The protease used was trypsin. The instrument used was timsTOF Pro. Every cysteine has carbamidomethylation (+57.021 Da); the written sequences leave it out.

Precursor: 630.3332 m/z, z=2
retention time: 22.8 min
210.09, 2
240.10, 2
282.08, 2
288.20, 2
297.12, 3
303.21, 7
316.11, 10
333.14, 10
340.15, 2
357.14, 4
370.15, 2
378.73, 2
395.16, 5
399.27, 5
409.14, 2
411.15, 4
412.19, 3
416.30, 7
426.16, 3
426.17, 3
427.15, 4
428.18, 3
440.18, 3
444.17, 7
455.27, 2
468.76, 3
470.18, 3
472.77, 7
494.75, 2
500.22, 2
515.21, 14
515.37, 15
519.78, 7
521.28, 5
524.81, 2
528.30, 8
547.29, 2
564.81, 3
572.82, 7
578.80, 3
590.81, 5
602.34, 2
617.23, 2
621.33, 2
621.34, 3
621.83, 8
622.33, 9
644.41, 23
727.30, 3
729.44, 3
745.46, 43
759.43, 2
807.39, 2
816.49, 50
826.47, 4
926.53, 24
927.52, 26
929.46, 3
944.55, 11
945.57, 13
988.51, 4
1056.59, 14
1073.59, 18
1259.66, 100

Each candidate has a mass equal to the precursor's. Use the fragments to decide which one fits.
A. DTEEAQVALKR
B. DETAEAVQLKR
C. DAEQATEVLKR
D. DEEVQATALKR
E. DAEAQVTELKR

C, peptide DAEQATEVLKR.

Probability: 0.99
Annotated peaks: 303.21 = y2, 316.11 = b3, 399.27 = y3-NH3, 416.30 = y3, 426.16 = b4-H2O, 427.15 = b4-NH3, 444.17 = b4, 472.77 = y8^2+, 515.21 = b5, 515.37 = y4, 528.30 = y9-H2O^2+, 572.82 = y10^2+, 621.33 = p-H2O^2+, 644.41 = y5, 745.46 = y6, 816.49 = y7, 926.53 = y8-H2O, 927.52 = y8-NH3, 944.55 = y8, 1073.59 = y9, 1259.66 = p